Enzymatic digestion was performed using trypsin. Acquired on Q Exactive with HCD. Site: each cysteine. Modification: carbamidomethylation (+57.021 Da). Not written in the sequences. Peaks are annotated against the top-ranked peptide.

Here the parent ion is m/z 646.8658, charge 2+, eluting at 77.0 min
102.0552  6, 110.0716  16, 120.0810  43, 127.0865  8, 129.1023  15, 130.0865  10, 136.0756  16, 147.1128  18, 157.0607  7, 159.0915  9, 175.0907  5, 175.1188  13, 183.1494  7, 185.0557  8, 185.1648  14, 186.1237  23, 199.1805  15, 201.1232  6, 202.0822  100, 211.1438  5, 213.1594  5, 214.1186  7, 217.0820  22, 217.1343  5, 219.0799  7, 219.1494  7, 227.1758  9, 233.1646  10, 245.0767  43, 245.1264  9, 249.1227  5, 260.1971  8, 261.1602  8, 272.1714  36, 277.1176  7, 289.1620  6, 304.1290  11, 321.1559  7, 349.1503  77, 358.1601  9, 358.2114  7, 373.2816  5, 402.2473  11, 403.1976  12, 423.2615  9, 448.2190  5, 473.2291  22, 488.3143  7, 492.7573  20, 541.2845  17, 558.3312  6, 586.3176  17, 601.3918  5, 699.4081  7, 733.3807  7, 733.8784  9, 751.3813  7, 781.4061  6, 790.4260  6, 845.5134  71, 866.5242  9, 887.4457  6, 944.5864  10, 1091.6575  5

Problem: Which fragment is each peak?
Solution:
147.1128,y1 +K
260.1971,y2 +L
373.2816,y3 +I
601.3918,y5 +ID
845.5134,y7 +PF
423.2615,y7++
944.5864,y8 +V
1091.6575,y9 +F
202.0822,b2 +SN
349.1503,b3 +F
448.2190,b4 +V
129.1023,y1-H2O
130.0865,y1-NH3
185.0557,b2-NH3
321.1559,a3
199.1805,internal IL-CO
217.1343,internal PF-CO
227.1758,internal IL
233.1646,internal FI-CO
245.1264,internal PF
261.1602,internal FI
358.2114,internal PFI
699.4081,internal PFIDIL
120.0810,imm F

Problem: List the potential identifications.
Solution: {"SNFVPFIDILK": "near certain"}

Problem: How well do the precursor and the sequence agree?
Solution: The m/z calculates to 646.8661, so the error is -0.4 ppm.

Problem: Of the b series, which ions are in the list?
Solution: b2, b3 and b4.

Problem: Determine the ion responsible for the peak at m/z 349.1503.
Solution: That's b3 at m/z 349.1503, in other words the first 3 residues (SNF), charge 1+.